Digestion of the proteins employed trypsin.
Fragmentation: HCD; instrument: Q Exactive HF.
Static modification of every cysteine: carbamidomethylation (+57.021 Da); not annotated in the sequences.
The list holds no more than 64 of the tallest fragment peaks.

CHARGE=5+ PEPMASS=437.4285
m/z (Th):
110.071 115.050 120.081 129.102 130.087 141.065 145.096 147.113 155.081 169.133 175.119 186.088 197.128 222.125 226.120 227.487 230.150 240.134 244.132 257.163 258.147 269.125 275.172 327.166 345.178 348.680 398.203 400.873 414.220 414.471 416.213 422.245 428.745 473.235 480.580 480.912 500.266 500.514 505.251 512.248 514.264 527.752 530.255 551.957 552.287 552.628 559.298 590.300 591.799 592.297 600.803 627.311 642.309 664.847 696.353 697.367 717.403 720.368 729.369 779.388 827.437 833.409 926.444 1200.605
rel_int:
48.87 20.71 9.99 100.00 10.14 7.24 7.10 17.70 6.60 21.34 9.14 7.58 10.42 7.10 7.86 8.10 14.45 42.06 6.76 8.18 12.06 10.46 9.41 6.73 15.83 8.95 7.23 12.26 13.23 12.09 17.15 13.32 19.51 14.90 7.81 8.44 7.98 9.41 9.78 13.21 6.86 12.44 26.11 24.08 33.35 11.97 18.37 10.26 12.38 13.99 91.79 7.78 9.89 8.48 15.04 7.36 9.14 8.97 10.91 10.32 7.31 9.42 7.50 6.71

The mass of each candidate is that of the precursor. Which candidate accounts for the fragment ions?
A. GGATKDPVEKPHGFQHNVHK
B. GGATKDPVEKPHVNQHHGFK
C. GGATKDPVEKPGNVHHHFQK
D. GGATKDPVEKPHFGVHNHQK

Answer: C

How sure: 99%
Annotated peaks:
| m/z | ion |
|---|---|
| 110.071 | H immonium |
| 115.050 | b2 |
| 120.081 | F immonium |
| 129.102 | y1-H2O |
| 130.087 | y1-NH3 |
| 147.113 | y1 |
| 155.081 | int(PG) |
| 169.133 | int(PV-CO) |
| 186.088 | b3 |
| 197.128 | int(PV) |
| 230.150 | int(TK) |
| 257.163 | y2-H2O |
| 258.147 | y2-NH3 |
| 269.125 | b4-H2O |
| 275.172 | y2 |
| 327.166 | int(TKD-H2O) |
| 345.178 | int(TKD) |
| 348.680 | y5 2+ |
| 398.203 | b5-NH3 |
| 400.873 | y10 3+ |
| 416.213 | int(ATKD) |
| 422.245 | y3 |
| 505.251 | int(PGNVH) |
| 512.248 | b6-H2O |
| 530.255 | b6 |
| 551.957 | y14 3+ |
| 552.287 | y9 2+ |
| 559.298 | y4 |
| 590.300 | y15 3+ |
| 592.297 | y10-NH3 2+ |
| 600.803 | y10 2+ |
| 627.311 | b7 |
| 642.309 | int(PGNVHH) |
| 664.847 | y11 2+ |
| 696.353 | y5 |
| 720.368 | y12-H2O 2+ |
| 729.369 | y12 2+ |
| 827.437 | y14 2+ |
| 833.409 | y6 |
| 1200.605 | y10 |